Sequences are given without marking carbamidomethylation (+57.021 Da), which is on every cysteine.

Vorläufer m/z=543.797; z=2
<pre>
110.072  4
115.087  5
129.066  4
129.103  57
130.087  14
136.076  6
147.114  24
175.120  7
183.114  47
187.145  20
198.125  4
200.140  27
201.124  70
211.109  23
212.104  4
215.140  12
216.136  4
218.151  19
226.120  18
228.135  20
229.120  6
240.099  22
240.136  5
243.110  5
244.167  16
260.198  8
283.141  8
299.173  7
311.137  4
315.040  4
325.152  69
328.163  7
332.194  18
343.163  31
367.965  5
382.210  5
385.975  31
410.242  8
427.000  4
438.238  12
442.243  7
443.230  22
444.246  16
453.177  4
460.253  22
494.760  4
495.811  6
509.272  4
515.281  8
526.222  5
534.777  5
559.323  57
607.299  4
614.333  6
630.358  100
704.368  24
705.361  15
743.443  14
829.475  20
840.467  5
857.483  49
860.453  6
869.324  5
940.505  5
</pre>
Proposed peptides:
#1 EVNLAVQNAK at M+1, fairly confident
Modifications: none | Formula: C46H80N14O16 | Share of listed intensity explained: 63% | Backbone bonds with an ion: 8 of 9
Peak assignments:
y1-H2O+ 129.103
y1-NH3+ 130.087
y1+ 147.114
y2-H2O+ 200.140
a2+ 201.124
b2-H2O+ 211.109
y2+ 218.151
internal NL 228.135
b2+ 229.120
internal QN 243.110
internal NLA 299.173
b3-H2O+ 325.152
y3+ 332.194
b3+ 343.163
b4-H2O+ 438.238
y4-H2O+ 442.243
y4-NH3+ 443.230
y4+ 460.253
b5-H2O+ 509.272
y5+ 559.323
y6+ 630.358
y7+ 743.443
y8-NH3+ 840.467
y8+ 857.483

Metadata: The sample derives from Homo sapiens. Peptides were produced with trypsin as the protease. Fragmentation method: HCD.